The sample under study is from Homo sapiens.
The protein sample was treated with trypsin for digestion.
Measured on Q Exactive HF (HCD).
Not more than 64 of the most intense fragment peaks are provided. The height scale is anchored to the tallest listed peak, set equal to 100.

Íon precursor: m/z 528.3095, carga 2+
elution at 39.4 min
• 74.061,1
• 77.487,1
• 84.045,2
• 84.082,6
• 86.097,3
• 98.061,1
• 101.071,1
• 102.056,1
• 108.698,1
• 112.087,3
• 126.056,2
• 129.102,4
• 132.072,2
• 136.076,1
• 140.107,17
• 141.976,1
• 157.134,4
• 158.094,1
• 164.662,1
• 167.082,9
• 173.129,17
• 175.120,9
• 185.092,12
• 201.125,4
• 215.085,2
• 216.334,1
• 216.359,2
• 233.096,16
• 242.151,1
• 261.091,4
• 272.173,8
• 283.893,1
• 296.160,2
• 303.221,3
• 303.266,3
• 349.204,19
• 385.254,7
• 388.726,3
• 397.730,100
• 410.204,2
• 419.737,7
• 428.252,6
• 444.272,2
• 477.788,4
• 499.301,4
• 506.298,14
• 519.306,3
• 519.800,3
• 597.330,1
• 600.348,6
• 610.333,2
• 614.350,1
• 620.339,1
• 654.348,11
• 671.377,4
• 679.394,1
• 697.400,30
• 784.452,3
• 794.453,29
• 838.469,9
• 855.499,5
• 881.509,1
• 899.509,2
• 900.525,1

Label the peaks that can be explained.
74.061  a(1)
112.087  imm R-NH3
158.094  y(1)-NH3
173.129  a(2)
175.120  y(1)
201.125  b(2)
272.173  y(2)
419.737  y(6)-NH3^2
428.252  y(6)^2
477.788  y(7)^2
519.306  prec-H2O^2
519.800  prec-NH3^2
597.330  y(4)-NH3
610.333  b(5)-H2O
614.350  y(4)
654.348  y(5)-NH3
671.377  y(5)
784.452  b(6)
838.469  y(6)-NH3
855.499  y(6)
881.509  b(7)

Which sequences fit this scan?
TVK[+56.0262]GWRPR
Probability correct: 0.90

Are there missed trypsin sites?
No, none.

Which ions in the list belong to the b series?
b2, b6 and b7.